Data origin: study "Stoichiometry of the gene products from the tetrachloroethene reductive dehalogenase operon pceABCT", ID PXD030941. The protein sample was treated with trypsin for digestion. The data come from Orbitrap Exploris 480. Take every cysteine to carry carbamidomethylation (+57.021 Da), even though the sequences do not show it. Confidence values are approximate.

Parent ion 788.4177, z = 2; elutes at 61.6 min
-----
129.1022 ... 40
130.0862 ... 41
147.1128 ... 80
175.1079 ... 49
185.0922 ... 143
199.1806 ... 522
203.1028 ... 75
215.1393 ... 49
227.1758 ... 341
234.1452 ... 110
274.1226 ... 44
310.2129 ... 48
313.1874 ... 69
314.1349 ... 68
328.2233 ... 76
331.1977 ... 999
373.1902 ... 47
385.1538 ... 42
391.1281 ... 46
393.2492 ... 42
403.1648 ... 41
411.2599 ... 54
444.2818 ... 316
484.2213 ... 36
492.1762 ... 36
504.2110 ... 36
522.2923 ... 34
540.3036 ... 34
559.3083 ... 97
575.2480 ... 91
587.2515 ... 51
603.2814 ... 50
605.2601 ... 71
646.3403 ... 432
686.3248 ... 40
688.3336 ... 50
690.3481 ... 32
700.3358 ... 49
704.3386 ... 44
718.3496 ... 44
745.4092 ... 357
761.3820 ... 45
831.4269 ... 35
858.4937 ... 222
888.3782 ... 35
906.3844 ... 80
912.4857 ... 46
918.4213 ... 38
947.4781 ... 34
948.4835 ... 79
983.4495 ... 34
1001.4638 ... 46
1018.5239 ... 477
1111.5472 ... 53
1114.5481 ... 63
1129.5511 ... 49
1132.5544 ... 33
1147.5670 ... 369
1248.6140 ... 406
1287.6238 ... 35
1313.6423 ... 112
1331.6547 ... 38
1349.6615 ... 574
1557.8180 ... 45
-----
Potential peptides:
1. LLTTECLVSDIPSK	almost certain, 99%
Monoisotopic mass: 1574.8226 Da | Precursor mass error: -1.1 ppm | Explained intensity: 85% | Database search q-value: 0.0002 | Observed mass: 1574.821 Da | Specificity: one end was not made by the enzyme | Order taken from the database: none
Fragment matches: 129.1022 is y1-H2O, 130.0862 is y1-NH3, 147.1128 is y1, 175.1079 is int(TT-CO), 185.0922 is int(PS), 199.1806 is a2, 203.1028 is int(TT), 215.1393 is int(LT), 227.1758 is b2, 234.1452 is y2, 274.1226 is int(CL), 310.2129 is b3-H2O, 313.1874 is y3-H2O, 328.2233 is b3, 331.1977 is y3, 373.1902 is int(CLV), 385.1538 is int(ECL-H2O), 391.1281 is int(TEC), 403.1648 is int(ECL), 411.2599 is b4-H2O, 444.2818 is y4, 492.1762 is int(TTEC), 504.2110 is int(TECL), 540.3036 is b5-H2O, 559.3083 is y5, 646.3403 is y6, 690.3481 is a6, 700.3358 is b6-H2O, 718.3496 is b6, 745.4092 is y7, 831.4269 is b7, 858.4937 is y8, 912.4857 is b8-H2O, 1018.5239 is y9, 1114.5481 is b10-H2O, 1129.5511 is y10-H2O, 1132.5544 is b10, 1147.5670 is y10, 1248.6140 is y11, 1331.6547 is y12-H2O, 1349.6615 is y12